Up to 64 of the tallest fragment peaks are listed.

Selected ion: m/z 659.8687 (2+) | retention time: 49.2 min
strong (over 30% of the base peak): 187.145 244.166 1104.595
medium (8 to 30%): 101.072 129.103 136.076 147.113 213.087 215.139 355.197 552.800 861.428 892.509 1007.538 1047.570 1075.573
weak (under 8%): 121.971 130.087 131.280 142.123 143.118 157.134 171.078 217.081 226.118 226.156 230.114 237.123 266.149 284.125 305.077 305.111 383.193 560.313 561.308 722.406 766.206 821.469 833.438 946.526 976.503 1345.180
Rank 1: unassigned

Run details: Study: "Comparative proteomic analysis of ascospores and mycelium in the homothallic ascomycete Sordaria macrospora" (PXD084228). The material is from Sordaria macrospora. The study compares the proteomes of wild-type Sordaria macrospora sexual spores (ascospores) and vegetative mycelium to understand spore stress resistance. Three biological replicates per stage were analysed by label-free quantitative LC-MS after gel fractionation of each sample. Recorded for this sample: genotype: wild type; medium: SWG medium. The digestion used trypsin. Recorded with HCD fragmentation (instrument: Q Exactive HF).